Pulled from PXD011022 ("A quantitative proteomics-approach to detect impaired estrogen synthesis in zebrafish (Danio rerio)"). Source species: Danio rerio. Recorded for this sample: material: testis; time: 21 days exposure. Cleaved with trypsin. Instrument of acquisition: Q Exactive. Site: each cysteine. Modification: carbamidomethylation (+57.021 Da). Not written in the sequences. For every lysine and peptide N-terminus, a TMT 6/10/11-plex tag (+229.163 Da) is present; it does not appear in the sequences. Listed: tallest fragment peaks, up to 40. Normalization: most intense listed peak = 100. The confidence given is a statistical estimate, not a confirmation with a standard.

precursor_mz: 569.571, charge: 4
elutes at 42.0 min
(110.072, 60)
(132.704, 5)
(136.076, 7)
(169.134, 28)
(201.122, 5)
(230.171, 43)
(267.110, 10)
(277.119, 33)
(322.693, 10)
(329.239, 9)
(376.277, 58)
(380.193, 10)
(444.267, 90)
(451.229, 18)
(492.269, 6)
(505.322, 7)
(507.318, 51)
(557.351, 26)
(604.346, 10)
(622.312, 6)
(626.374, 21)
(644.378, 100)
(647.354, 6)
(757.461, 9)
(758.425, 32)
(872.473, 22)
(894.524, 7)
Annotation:
| m/z | ion |
|---|---|
| 110.072 | imm H |
| 201.122 | int(LS) |
| 230.171 | intact tag |
| 267.110 | int(EH) |
| 322.693 | y3++ |
| 329.239 | b1+ |
| 376.277 | y1+ |
| 380.193 | int(IEH) |
| 444.267 | b2+ |
| 451.229 | int(AIEH) |
| 507.318 | y2+ |
| 557.351 | b3+ |
| 604.346 | y8++ |
| 626.374 | b4-H2O+ |
| 644.378 | b4+ |
| 647.354 | int(PVAIEH) |
| 757.461 | y4+ |
| 758.425 | b5+ |
| 872.473 | b6+ |
| 894.524 | y5+ |
Candidate: VDLSNNPVAIEHIHMK, very high
Modified residues: only the fixed ones; Chemical formula: C95[13C]8H169N25[15N]2O28S; Monoisotopic mass: 2274.2560 Da; Matched intensity: 87%; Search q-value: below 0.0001; Protein: Endoplasmic reticulum transmembrane protein (bcap31, Q7ZUJ4); Species: Danio rerio; Residues the ladder does not order: P7-V8, A9-E11